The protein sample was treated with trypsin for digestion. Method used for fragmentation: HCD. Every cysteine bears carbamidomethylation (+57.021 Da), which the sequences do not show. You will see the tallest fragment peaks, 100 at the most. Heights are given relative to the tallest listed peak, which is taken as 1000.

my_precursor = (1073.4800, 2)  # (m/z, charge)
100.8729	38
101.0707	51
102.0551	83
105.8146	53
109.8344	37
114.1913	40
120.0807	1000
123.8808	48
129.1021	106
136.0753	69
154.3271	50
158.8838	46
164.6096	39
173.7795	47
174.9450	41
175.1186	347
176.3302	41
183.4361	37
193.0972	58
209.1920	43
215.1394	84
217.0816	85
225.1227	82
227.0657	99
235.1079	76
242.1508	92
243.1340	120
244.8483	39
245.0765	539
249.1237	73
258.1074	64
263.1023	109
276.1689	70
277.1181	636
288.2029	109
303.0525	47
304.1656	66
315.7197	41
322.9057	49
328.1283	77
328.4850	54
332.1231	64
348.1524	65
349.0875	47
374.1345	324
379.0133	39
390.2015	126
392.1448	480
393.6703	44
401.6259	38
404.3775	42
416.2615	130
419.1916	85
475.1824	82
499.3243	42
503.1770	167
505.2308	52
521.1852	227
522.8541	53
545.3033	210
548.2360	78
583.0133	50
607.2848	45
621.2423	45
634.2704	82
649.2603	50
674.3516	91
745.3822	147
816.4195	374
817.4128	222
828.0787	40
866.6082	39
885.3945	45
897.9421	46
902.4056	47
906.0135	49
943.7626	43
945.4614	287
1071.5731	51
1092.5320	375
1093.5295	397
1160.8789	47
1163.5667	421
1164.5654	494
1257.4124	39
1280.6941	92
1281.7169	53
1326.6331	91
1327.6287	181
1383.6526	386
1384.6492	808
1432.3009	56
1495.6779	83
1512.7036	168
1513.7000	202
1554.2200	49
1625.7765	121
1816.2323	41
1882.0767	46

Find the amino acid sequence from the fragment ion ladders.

The 2+ precursor ion, m/z 1073.4800, has neutral mass 2144.945 Da.

In the y series, reading runs from the C-terminus and begins at water plus a proton (19.018):
y1 175.1186: +156.1008 = R
y2 288.2029: +113.0843 = L/I
y3 416.2615: +128.0586 = Q
y4 545.3033: +129.0418 = E
y5 674.3516: +129.0483 = E
y6 745.3822: +71.0306 = A
y7 816.4195: +71.0373 = A
y8 945.4614: +129.0419 = E
y9 1092.5320: +147.0706 = F
y10 1163.5667: +71.0347 = A
y11 1326.6331: +163.0664 = Y
y12 1383.6526: +57.0195 = G
y13 1512.7036: +129.0510 = perhaps E
y14 1625.7765: +113.0729 = L/I
What is left from the last y ion to MH+: 520.18 = a stretch of undetermined residues

We read the b series from the N-terminus, starting from a proton (1.007):
b2 245.0765: +244.0692 = a gap, perhaps D + E, or M(+15.99) + P
b3 392.1448: +147.0683 = F
b4 521.1852: +129.0404 = E
b5 634.2704: +113.0852 = L/I

From these steps alone: [244.0692]FEL[129.0510]GYAFEAAEEQLR. L is written for L/I.

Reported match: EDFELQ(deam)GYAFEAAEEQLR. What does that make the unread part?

244.0692 = ED (calculated 244.070)
129.0510 = Q(deam) (calculated 129.043)
Total: 2144.954 Da calculated, 2144.945 Da from the precursor.

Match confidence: very high, 99%
Peak assignments: 101.0707: imm(Q), 102.0551: a1, 120.0807: imm(F), 136.0753: imm(Y), 175.1186: y1, 215.1394: internal EL-CO, 217.0816: a2, 225.1227: internal EL-H2O, 227.0657: b2-H2O, 235.1079: internal YA, 242.1508: internal QL, 243.1340: internal EL, 245.0765: b2, 249.1237: internal FE-CO, 258.1074: internal EQ, 263.1023: internal DF, 277.1181: internal FE, 288.2029: y2, 348.1524: internal AFE, 374.1345: b3-H2O, 390.2015: internal FEL, 392.1448: b3, 416.2615: y3, 419.1916: internal AFEA, 503.1770: b4-H2O, 505.2308: internal DFEL, 521.1852: b4, 545.3033: y4, 634.2704: b5, 674.3516: y5, 745.3822: y6, 816.4195: y7, 945.4614: y8, 1092.5320: y9, 1093.5295: y9 iso1, 1163.5667: y10, 1164.5654: y10 iso1, 1326.6331: y11, 1383.6526: y12, 1495.6779: y13-NH3, 1512.7036: y13, 1513.7000: y13 iso1, 1625.7765: y14